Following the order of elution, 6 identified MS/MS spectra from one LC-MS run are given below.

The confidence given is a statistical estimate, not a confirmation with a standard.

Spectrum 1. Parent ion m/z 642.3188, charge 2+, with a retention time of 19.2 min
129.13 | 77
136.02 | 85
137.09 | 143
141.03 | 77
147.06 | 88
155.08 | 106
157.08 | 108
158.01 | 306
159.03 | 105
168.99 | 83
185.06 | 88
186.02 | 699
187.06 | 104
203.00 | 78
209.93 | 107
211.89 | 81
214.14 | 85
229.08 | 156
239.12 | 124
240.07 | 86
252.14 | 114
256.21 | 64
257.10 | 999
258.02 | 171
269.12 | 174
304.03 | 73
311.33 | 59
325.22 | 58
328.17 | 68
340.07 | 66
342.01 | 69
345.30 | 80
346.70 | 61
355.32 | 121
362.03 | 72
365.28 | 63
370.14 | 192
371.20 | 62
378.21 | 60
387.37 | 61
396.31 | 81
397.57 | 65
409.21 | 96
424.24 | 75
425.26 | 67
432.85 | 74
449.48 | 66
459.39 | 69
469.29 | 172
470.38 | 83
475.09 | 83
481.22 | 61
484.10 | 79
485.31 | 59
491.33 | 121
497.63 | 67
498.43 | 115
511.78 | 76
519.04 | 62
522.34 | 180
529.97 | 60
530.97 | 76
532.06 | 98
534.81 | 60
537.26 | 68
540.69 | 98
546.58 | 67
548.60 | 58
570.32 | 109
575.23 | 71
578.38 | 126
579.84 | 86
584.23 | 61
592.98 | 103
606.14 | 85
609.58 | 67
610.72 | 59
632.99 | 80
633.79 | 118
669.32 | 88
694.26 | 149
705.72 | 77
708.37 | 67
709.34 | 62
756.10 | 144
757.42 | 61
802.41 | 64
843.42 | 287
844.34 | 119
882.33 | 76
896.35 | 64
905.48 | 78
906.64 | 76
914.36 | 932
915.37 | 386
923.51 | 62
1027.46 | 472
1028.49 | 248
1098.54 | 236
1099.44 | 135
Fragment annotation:
m/z 155.08: y1+ +K(+8)
m/z 269.12: y2+ +N
m/z 340.07: y3+ +A
m/z 469.29: y4+ +E
m/z 669.32: y6+ +AE
m/z 843.42: y8+ +SS
m/z 914.36: y9+ +A
m/z 1027.46: y10+ +I
m/z 1098.54: y11+ +A
m/z 186.02: b2+ +NA
m/z 257.10: b3+ +A
m/z 370.14: b4+ +I
m/z 137.09: y1-H2O+
m/z 252.14: y2-NH3+
m/z 896.35: y9-H2O+
m/z 168.99: b2-NH3+
m/z 239.12: b3-H2O+
m/z 424.24: b5-NH3+
m/z 158.01: a2+
m/z 229.08: a3+
m/z 371.20: b4+ isotope
m/z 844.34: y8+ isotope
m/z 915.37: y9+ isotope
m/z 1028.49: y10+ isotope
m/z 1099.44: y11+ isotope
Potential peptides:
- NAAIASSAEEANK(+8) - secure
Explained intensity: 51% | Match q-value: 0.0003 | Source protein: F-actin-capping protein subunit beta (CAP2, P13517) | Protein's organism: Saccharomyces cerevisiae | Order taken from the database: N1-A2, A8-E9

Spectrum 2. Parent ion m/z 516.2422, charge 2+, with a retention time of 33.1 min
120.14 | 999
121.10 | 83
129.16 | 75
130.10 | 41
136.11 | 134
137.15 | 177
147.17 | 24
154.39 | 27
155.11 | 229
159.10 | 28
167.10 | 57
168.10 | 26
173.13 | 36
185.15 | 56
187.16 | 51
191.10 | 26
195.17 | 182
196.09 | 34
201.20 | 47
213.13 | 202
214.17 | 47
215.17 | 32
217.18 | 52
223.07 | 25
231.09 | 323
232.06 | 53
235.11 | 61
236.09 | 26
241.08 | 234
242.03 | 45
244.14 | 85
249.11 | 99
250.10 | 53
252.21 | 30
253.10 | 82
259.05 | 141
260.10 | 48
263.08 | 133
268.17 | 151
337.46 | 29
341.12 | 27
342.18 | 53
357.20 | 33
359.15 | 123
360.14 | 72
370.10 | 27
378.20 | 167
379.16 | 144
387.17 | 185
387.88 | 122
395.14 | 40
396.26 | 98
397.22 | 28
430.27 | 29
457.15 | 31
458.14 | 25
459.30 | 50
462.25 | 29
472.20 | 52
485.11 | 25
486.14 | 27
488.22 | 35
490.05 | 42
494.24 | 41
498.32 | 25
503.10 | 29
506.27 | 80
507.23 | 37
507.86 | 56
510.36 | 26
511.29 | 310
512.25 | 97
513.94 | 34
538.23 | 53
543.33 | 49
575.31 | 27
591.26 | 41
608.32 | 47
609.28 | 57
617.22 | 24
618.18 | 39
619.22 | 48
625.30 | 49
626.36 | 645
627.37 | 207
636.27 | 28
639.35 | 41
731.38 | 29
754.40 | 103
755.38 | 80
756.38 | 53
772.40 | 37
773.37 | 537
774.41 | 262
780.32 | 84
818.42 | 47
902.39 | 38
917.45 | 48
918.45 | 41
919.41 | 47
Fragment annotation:
m/z 155.11: y1+ +K(+8)
m/z 268.17: y2+ +L
m/z 396.26: y3+ +Q
m/z 511.29: y4+ +D
m/z 626.36: y5+ +D
m/z 773.37: y6+ +F
m/z 387.17: y6++
m/z 902.39: y7+ +E
m/z 259.05: b2+ +EE
m/z 636.27: b5+ +FDD
m/z 137.15: y1-H2O+
m/z 494.24: y4-NH3+
m/z 608.32: y5-H2O+
m/z 609.28: y5-NH3+
m/z 241.08: b2-H2O+
m/z 618.18: b5-H2O+
m/z 231.09: a2+
m/z 378.20: a3+ or y3-H2O+
m/z 120.14: imm F
m/z 397.22: y3+ isotope
m/z 512.25: y4+ isotope
m/z 627.37: y5+ isotope
m/z 774.41: y6+ isotope
Potential peptides:
- EEFDDQLK(+8) - secure
Explained intensity: 55% | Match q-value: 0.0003 | Source protein: Heat shock protein SSA2 (SSA2, P10592) | Protein's organism: Saccharomyces cerevisiae | Order taken from the database: none

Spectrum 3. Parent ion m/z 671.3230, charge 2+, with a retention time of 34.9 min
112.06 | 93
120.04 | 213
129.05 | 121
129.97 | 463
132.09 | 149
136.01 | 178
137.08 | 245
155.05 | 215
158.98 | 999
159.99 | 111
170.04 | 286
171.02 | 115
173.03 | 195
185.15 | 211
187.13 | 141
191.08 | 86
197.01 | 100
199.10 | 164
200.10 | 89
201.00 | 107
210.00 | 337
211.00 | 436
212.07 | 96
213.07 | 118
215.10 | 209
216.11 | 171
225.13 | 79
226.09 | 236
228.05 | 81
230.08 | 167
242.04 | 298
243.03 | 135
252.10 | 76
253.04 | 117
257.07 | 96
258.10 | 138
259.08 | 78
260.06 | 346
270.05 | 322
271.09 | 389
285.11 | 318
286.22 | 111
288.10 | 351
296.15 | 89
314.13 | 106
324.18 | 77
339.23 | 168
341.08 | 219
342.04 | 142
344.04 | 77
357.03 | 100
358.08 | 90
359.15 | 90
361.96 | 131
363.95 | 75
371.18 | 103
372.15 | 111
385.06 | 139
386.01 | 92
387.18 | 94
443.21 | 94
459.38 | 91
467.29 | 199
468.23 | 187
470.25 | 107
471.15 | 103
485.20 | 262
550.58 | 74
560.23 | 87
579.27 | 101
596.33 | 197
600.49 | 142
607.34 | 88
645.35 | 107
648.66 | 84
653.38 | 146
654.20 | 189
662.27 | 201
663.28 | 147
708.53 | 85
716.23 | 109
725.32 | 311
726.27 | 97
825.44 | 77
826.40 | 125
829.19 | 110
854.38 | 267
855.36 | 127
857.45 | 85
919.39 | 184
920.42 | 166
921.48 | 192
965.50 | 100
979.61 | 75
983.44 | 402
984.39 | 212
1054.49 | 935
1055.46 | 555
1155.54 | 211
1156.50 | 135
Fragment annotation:
m/z 155.05: y1+ +K(+8)
m/z 226.09: y2+ +A
m/z 339.23: y3+ +L
m/z 468.23: y4+ +E
m/z 596.33: y5+ +Q
m/z 725.32: y6+ +E
m/z 854.38: y7+ +E
m/z 983.44: y8+ +E
m/z 1054.49: y9+ +A
m/z 1155.54: y10+ +T
m/z 288.10: b2+ +WT
m/z 359.15: b3+ +A
m/z 137.08: y1-H2O+
m/z 579.27: y5-NH3+
m/z 270.05: b2-H2O+
m/z 341.08: b3-H2O+
m/z 470.25: b4-H2O+
m/z 260.06: a2+
m/z 662.27: precursor-H2O++
m/z 726.27: y6+ isotope
m/z 855.36: y7+ isotope
m/z 984.39: y8+ isotope
m/z 1055.46: y9+ isotope
m/z 1156.50: y10+ isotope
Potential peptides:
- WTAEEEQELAK(+8) - secure
Explained intensity: 35% | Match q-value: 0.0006 | Source protein: DNA-binding protein REB1 (REB1, P21538) | Protein's organism: Saccharomyces cerevisiae | Order taken from the database: none

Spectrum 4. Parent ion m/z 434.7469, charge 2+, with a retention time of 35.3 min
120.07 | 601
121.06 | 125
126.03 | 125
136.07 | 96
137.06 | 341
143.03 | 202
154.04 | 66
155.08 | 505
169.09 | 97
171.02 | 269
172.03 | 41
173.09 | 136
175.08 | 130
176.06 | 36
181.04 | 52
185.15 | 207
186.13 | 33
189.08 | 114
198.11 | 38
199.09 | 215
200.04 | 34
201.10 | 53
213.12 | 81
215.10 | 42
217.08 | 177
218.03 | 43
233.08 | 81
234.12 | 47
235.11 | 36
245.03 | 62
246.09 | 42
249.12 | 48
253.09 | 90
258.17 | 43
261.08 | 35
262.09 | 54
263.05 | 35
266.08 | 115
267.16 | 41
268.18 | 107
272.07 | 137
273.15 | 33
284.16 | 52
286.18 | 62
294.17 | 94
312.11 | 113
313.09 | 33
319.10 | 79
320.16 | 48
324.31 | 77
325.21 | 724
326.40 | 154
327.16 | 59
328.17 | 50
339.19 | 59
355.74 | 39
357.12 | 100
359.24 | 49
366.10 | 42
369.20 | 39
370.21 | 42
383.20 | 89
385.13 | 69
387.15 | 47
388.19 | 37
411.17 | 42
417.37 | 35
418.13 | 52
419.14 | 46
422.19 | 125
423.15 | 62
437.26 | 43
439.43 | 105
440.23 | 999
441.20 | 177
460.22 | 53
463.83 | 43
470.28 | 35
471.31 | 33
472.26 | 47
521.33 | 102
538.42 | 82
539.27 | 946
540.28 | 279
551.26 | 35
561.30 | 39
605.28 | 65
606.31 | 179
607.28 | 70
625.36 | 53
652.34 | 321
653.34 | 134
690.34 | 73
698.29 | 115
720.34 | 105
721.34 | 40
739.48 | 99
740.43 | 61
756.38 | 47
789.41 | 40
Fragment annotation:
m/z 155.08: y1+ +K(+8)
m/z 268.18: y2+ +I
m/z 325.21: y3+ +G
m/z 440.23: y4+ +D
m/z 539.27: y5+ +V
m/z 652.34: y6+ +L
m/z 739.48: y7+ +S
m/z 217.08: b2+ +ES
m/z 137.06: y1-H2O+
m/z 422.19: y4-H2O+
m/z 521.33: y5-H2O+
m/z 199.09: b2-H2O+
m/z 312.11: b3-H2O+
m/z 411.17: b4-H2O+
m/z 189.08: a2+
m/z 441.20: y4+ isotope
m/z 540.28: y5+ isotope
m/z 653.34: y6+ isotope
m/z 740.43: y7+ isotope
Potential peptides:
- ESLVDGIK(+8) - secure
Explained intensity: 47% | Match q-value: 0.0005 | Source protein: Adenosylhomocysteinase (SAH1, P39954) | Protein's organism: Saccharomyces cerevisiae | Order taken from the database: none

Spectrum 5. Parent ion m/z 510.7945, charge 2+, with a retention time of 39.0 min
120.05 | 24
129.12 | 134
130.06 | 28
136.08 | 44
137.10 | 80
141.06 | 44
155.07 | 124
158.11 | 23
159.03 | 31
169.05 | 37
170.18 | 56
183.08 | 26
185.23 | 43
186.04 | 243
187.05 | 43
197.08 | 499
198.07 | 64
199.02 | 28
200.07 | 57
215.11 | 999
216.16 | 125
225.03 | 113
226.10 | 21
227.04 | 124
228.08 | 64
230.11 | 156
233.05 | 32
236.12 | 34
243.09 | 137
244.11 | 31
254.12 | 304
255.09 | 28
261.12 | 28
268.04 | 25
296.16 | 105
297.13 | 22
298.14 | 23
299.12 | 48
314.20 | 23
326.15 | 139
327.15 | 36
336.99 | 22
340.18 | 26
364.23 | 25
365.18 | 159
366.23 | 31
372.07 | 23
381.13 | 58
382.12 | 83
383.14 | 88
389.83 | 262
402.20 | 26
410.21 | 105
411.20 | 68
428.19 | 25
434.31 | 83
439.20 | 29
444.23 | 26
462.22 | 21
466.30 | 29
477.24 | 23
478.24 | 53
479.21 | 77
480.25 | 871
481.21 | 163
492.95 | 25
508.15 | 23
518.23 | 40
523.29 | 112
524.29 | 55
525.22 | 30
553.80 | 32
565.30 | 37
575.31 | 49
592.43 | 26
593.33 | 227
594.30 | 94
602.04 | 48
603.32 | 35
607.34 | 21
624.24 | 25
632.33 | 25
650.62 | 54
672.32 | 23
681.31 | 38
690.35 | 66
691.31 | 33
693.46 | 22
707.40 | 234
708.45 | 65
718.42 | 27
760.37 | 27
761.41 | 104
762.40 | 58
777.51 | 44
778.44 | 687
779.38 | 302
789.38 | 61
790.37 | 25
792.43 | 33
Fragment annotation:
m/z 155.07: y1+ +K(+8)
m/z 254.12: y2+ +V
m/z 383.14: y3+ +E
m/z 480.25: y4+ +P
m/z 593.33: y5+ +L
m/z 707.40: y6+ +N
m/z 778.44: y7+ +A
m/z 389.83: y7++
m/z 243.09: b2+ +EI
m/z 314.20: b3+ +A
m/z 428.19: b4+ +N
m/z 137.10: y1-H2O+
m/z 236.12: y2-H2O+
m/z 365.18: y3-H2O+
m/z 462.22: y4-H2O+
m/z 575.31: y5-H2O+
m/z 690.35: y6-NH3+
m/z 760.37: y7-H2O+
m/z 761.41: y7-NH3+
m/z 225.03: b2-H2O+
m/z 296.16: b3-H2O+
m/z 410.21: b4-H2O+
m/z 523.29: b5-H2O+
m/z 215.11: a2+
m/z 481.21: y4+ isotope
m/z 594.30: y5+ isotope
m/z 691.31: y6-NH3+ isotope
m/z 708.45: y6+ isotope
m/z 762.40: y7-NH3+ isotope
m/z 779.38: y7+ isotope
Potential peptides:
- EIANLPEVK(+8) - secure
Explained intensity: 60% | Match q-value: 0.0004 | Source protein: Ribonucleoside-diphosphate reductase small chain 2 (RNR4, P49723) | Protein's organism: Saccharomyces cerevisiae | Order taken from the database: E1-I2

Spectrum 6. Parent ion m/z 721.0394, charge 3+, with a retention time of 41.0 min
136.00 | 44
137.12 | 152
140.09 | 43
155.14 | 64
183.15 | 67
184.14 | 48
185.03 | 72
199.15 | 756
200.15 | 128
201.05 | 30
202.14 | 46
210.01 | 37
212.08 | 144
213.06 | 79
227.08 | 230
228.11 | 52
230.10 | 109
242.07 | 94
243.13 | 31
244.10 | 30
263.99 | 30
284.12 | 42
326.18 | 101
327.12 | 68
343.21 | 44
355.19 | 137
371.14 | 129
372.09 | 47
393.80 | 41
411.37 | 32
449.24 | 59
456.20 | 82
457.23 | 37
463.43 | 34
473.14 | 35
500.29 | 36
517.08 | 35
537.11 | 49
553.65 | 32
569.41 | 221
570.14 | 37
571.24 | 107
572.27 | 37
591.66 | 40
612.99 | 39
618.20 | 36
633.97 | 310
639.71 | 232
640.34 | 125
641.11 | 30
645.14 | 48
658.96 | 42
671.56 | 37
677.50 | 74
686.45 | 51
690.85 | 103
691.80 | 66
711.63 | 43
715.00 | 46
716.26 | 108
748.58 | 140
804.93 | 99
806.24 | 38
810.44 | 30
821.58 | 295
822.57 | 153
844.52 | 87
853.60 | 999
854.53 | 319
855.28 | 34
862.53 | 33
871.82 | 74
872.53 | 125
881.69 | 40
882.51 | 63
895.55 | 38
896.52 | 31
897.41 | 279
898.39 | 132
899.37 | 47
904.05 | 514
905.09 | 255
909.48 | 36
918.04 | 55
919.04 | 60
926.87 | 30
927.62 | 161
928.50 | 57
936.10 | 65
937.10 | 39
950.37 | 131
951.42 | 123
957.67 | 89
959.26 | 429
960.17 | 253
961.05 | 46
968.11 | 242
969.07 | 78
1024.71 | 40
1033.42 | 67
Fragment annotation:
m/z 155.14: y1+ +K(+8)
m/z 284.12: y2+ +E
m/z 371.14: y3+ +S
m/z 500.29: y4+ +E
m/z 571.24: y5+ +A
m/z 897.41: y8+ +PND
m/z 1033.42: y9+ +K(+8)
m/z 690.85: y12++ +M(ox)SL
m/z 748.58: y13++ +D
m/z 804.93: y14++ +I
m/z 853.60: y15++ +P
m/z 569.41: y15+++
m/z 904.05: y16++ +T
m/z 968.11: y17++ +Q
m/z 227.08: b2+ +LL
m/z 355.19: b3+ +Q
m/z 456.20: b4+ +T
m/z 137.12: y1-H2O+
m/z 844.52: y15-H2O++
m/z 199.15: a2+
m/z 572.27: y5+ isotope
m/z 898.39: y8+ isotope
Potential peptides:
- LLQTPIDM(ox)SLK(+8)PNDAESEK(+8) - secure
Explained intensity: 42% | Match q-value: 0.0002 | Source protein: Pyruvate decarboxylase isozyme 1 (PDC1, P06169) | Protein's organism: Saccharomyces cerevisiae | Order taken from the database: M8-L10, P12-D14

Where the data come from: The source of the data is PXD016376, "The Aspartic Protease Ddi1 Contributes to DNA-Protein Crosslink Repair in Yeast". Species sampled: Saccharomyces cerevisiae. The study asks whether the conserved aspartic protease Ddi1 helps repair DNA-protein crosslinks in budding yeast. Chromatin from yeast lacking WSS1 and DDI1, complemented with either wild-type DDI1 or the protease-dead ddi1-D220A and treated with hydroxyurea, was compared by SILAC proteomics. Chromatin pellets in 8 M urea, reduced/alkylated, Benzonase plus LysC then trypsin digestion, C18 desalting; 50 cm C18 nano-LC (nLC1000) on Orbitrap Fusion, HCD/EThcD fragmentation, ion-trap MS/MS, SILAC quantification. Recorded for this sample: material: chromatin fraction. The peptides come from proteins digested with trypsin. Instrument: Orbitrap Fusion; fragmentation: HCD. MS2 resolution: low (0.5 m/z tolerance).